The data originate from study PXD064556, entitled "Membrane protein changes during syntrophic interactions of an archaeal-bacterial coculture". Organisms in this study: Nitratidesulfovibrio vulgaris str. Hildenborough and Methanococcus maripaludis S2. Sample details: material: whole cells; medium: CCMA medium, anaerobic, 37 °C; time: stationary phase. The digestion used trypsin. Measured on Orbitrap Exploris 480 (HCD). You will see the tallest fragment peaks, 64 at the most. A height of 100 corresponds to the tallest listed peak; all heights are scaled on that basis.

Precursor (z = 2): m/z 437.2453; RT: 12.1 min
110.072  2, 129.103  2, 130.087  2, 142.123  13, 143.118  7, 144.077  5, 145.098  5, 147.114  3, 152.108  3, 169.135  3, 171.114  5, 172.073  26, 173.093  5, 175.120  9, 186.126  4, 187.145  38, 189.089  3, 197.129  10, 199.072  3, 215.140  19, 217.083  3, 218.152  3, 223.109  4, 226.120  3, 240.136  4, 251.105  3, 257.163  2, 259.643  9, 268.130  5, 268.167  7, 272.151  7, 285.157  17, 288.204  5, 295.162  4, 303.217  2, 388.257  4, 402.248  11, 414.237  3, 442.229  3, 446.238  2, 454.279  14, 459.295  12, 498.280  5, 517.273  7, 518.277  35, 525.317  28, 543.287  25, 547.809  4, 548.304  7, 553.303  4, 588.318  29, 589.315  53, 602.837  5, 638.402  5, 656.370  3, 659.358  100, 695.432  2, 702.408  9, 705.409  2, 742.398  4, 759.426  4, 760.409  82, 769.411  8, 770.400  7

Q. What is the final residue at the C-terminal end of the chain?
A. Residue: arginine (R).

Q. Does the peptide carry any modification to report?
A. None to report.

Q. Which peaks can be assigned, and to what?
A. {"int TA-CO": 145.098, "int TA": 173.093, "y1": 175.120, "a2": 187.145, "b2-H2O": 197.129, "b2": 215.140, "b3-H2O": 268.167, "y2": 288.204, "y3": 402.248, "y4": 517.273, "y5": 588.318, "y6": 659.358, "y7-H2O": 742.398, "y7": 760.409}

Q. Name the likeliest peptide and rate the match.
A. ITAADNLR
ID confidence: 99%
Other candidates: none
Another precursor seems to contribute: NGIAPM[Oxidation]VR, charge 2, m/z 437.24; its peaks: b2 172.073, b3 285.157, y4 518.277, y5 589.315, y7 759.426